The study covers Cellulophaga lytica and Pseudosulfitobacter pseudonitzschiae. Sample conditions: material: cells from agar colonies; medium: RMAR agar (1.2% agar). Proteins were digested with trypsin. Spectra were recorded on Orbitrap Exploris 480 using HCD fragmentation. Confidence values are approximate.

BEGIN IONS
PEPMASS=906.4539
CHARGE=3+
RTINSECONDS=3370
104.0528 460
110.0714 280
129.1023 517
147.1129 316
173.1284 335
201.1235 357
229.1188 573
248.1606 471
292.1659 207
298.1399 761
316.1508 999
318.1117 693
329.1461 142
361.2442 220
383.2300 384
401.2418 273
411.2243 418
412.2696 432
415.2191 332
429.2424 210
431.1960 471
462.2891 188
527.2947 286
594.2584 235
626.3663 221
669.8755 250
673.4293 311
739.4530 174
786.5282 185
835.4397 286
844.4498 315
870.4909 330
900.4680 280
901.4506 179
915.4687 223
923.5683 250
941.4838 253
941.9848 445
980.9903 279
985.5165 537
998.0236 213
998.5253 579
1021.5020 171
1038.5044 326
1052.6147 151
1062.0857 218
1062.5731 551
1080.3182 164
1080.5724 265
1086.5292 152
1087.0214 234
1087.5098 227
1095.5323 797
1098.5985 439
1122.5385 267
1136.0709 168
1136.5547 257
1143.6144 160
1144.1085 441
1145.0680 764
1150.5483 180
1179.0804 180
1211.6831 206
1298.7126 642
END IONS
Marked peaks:
147.11: y1 +K
412.27: y3 +HK
527.29: y4 +D
626.37: y5 +V
739.45: y6 +L
870.49: y7 +M
985.52: y8 +D
1098.60: y9 +I
1211.68: y10 +L
1298.71: y11 +S
915.47: y16++
980.99: y17++ +M
1038.50: y18++ +D
1095.53: y19++ +N
1145.07: y20++ +V
229.12: b2 +ID
316.15: b3 +S
429.24: b4 +I
129.10: y1-H2O
1086.53: y19-H2O++
1087.02: y19-NH3++
1136.07: y20-H2O++
1136.55: y20-NH3++
298.14: b3-H2O
411.22: b4-H2O
201.12: a2
401.24: a4
329.15: int(VND)
415.22: int(DSIV)
104.05: Imm-M
110.07: Imm-H
What it could be:
1. IDSIVNDMEDSSISLIDMLVDHKK (prob. 99%)
Modified residues: none
Formula: C115H193N29O42S2
Theoretical neutral mass: 2716.3299 Da
Error: +3.7 ppm
Intensity explained: 55%
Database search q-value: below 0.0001
Protein's organism: Cellulophaga lytica
Measured neutral mass: 2716.340 Da
Residues the ladder does not order: I1-D2, E9-I13, H22-K23
Likely also present: ADMLYKLADEIDANTEHLAQLLTK (3+, m/z 906.13): y2 248.16, b3 318.11, y3 361.24, b4 431.20, b5 594.26, y6 673.43, b7 835.44, y8 923.57, b9 1021.50, y9 1052.61, b10 1150.55